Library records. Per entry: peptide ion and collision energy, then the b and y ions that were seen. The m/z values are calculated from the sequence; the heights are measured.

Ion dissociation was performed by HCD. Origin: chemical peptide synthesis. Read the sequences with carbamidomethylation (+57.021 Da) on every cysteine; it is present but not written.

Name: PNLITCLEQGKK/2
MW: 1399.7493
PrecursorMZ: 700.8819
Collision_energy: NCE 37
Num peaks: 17
147.113 217 y(1)
212.103 999 b(2)
275.208 39 y(2)
325.187 593 b(3)
332.229 107 y(3)
438.271 18 b(4)
460.288 129 y(4)
482.250 51 y(8) 2+
699.349 43 b(6)
702.414 83 y(6)
862.445 118 y(7)
963.493 690 y(8)
1069.535 18 b(9)
1076.577 193 y(9)
1126.556 58 b(10)
1189.661 98 y(10)
1303.704 60 y(11)

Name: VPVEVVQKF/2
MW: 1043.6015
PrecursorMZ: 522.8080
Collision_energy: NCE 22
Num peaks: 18
166.086 83 y(1)
197.128 133 b(2)
294.181 84 y(2)
296.197 61 b(3)
422.240 39 y(3)
424.747 49 y(7) 2+
425.239 79 b(4)
440.269 101 b(8) 2+
473.274 999 y(8) 2+
521.308 56 y(4)
524.308 103 b(5)
620.377 58 y(5)
623.376 80 b(6)
749.419 141 y(6)
751.435 203 b(7)
848.488 214 y(7)
879.530 65 b(8)
945.540 135 y(8)

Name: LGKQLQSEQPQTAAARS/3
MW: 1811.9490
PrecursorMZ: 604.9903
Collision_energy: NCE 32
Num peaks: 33
106.050 5 y(1)
171.113 35 b(2)
238.135 3 y(5) 2+
262.151 31 y(2)
288.659 8 y(6) 2+
299.208 51 b(3)
333.188 87 y(3)
334.708 18 b(6) 2+
352.688 21 y(7) 2+
378.224 35 b(7) 2+
401.214 842 y(8) 2+
404.225 268 y(4)
427.266 166 b(4)
442.745 92 b(8) 2+
465.244 17 y(9) 2+
475.262 398 y(5)
506.775 91 b(9) 2+
540.350 154 b(5)
576.310 827 y(6)
619.330 9 b(11) 2+
668.409 170 b(6)
669.854 4 b(12) 2+
704.369 209 y(7)
705.373 58 b(13) 2+
755.441 45 b(7)
801.421 999 y(8)
850.440 28 y(16) 2+
884.484 121 b(8)
929.480 47 y(9)
1012.542 153 b(9)
1058.522 12 y(10)
1145.555 21 y(11)
1237.654 3 b(11)

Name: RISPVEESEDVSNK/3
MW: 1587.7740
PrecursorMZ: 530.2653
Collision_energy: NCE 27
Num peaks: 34
147.113 49 y(1)
179.116 4 b(3) 2+
224.132 3 y(4) 2+
227.642 300 b(4) 2+
261.156 82 y(2)
270.192 31 b(2)
277.176 58 b(5) 2+
341.698 115 b(6) 2+
346.167 12 y(6) 2+
348.188 375 y(3)
357.224 360 b(3)
389.682 89 y(7) 2+
406.219 77 b(7) 2+
447.256 181 y(4)
449.735 53 b(8) 2+
454.204 17 y(8) 2+
454.277 78 b(4)
518.725 18 y(9) 2+
553.346 999 b(5)
562.283 472 y(5)
571.770 19 b(10) 2+
616.786 7 y(11) 2+
621.304 7 b(11) 2+
664.820 7 b(12) 2+
682.388 659 b(6)
691.326 293 y(6)
778.358 497 y(7)
811.431 255 b(7)
898.463 48 b(8)
907.400 287 y(8)
1027.505 10 b(9)
1036.443 175 y(9)
1135.511 5 y(10)
1142.532 49 b(10)

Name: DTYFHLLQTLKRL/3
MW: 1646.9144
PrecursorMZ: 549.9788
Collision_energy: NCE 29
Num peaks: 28
132.102 26 y(1)
217.082 257 b(2)
265.195 28 y(4) 2+
288.203 39 y(2)
315.719 65 y(5) 2+
379.748 56 y(6) 2+
380.145 86 b(3)
389.182 7 b(6) 2+
416.298 142 y(3)
436.290 81 y(7) 2+
445.724 10 b(7) 2+
492.832 196 y(8) 2+
509.753 22 b(8) 2+
527.214 16 b(4)
529.382 119 y(4)
561.361 895 y(9) 2+
630.430 231 y(5)
634.896 908 y(10) 2+
664.273 44 b(5)
716.427 999 y(11) 2+
758.488 129 y(6)
766.951 43 y(12) 2+
777.357 68 b(6)
871.572 130 y(7)
890.441 60 b(7)
984.656 80 y(8)
1018.499 23 b(8)
1119.547 11 b(9)